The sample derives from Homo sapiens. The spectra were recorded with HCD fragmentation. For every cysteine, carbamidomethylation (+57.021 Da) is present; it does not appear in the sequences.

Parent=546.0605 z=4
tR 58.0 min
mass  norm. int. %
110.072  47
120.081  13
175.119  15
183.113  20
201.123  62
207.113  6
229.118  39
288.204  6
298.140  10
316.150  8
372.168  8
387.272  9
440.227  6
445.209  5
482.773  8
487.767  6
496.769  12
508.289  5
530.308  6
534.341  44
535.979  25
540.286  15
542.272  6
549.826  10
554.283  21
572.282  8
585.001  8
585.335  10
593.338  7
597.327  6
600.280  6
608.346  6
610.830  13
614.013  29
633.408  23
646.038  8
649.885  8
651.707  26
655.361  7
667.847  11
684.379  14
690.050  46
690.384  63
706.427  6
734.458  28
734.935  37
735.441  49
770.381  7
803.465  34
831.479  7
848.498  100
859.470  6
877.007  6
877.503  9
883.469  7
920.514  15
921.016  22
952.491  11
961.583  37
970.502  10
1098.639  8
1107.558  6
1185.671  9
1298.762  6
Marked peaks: y1 +R (175.12), y2 +L (288.20), y3 +V (387.27), y4 +F (534.34), y5 +V (633.41), y6 +T (734.46), y7 +N (848.50), y8 +I (961.58), y9 +H (1098.64), y9 2+ (549.83), y10 +S (1185.67), y10 2+ (593.34), y11 +L (1298.76), y11 2+ (649.89), y12 2+ +I (706.43), y13 2+ +G (734.94), y14 2+ +H (803.47), y14 3+ (535.98), y15 2+ +F (877.01), y15 3+ (585.00), y16 2+ +S (920.51), y16 3+ (614.01), y17 3+ +I (651.71), y18 3+ +D (690.05), b2 +ID (229.12), b7 (770.38), b8 +I (883.47), b11 2+ +LSH (610.83), y7-NH3 (831.48), a2 (201.12), internal DIS-H2O (298.14), internal DIS (316.15), internal SFH (372.17), H immonium (110.07), F immonium (120.08), y15 3+ iso1 (585.34), y18 3+ iso1 (690.38), y13 2+ iso1 (735.44), y15 2+ iso1 (877.50), y16 2+ iso1 (921.02)
Shortlist:
1. IDISFHGILSHINTVFVLR (confident)
Modifications: none; Molecular formula: C102H161N27O26; Theoretical neutral mass: 2180.2106 Da; Error: +1.0 ppm; Explained intensity: 81%; Organism: Homo sapiens; Observed mass: 2180.213 Da